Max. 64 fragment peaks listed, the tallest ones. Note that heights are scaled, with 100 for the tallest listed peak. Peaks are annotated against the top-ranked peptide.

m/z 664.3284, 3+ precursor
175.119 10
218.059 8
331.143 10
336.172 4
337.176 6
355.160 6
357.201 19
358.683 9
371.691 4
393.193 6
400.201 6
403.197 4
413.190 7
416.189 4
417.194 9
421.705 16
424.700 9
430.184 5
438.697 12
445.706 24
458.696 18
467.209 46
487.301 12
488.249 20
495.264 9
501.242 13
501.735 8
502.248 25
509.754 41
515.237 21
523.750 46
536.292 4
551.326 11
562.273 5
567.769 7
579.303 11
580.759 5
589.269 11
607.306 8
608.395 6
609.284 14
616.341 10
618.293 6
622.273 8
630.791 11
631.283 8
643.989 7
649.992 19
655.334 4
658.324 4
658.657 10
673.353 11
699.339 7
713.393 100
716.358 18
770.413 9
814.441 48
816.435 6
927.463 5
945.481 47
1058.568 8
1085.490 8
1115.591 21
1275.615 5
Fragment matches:
- 175.119: y1
- 218.059: internal C(cam)G
- 331.143: internal C(cam)GL
- 337.176: b2
- 355.160: internal PEQ
- 357.201: y6(2+)
- 358.683: b5(2+)
- 430.184: b6-NH3(2+)
- 438.697: b6(2+)
- 458.696: b7-NH3(2+)
- 467.209: b7(2+)
- 487.301: y4
- 515.237: b8-NH3(2+)
- 523.750: b8(2+)
- 536.292: internal RIEH
- 562.273: b4-NH3
- 579.303: b4
- 580.759: b9-NH3(2+)
- 589.269: b9(2+)
- 616.341: y5
- 630.791: b10-H2O(2+)
- 631.283: b10-NH3(2+)
- 658.324: p-H2O(3+)
- 658.657: p-NH3(3+)
- 699.339: b5-NH3
- 713.393: y6
- 716.358: b5
- 814.441: y7
- 927.463: y8-H2O
- 945.481: y8
- 1058.568: y9
- 1115.591: y10
- 1275.615: y11
Candidate peptides:
  (carb)-HRIEHC(cam)GLMTPEQIAR (0.85)
Theoretical neutral mass: 1989.9625 Da
Explained intensity: 63%
Backbone bonds with an ion: 11 of 15
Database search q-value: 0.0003
Precursor neutral mass: 1989.963 Da

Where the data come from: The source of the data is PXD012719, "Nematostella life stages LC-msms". Sample species: Nematostella vectensis. Digestion of the proteins employed trypsin. Mass spectrometer: Q Exactive. Fragmentation method: HCD.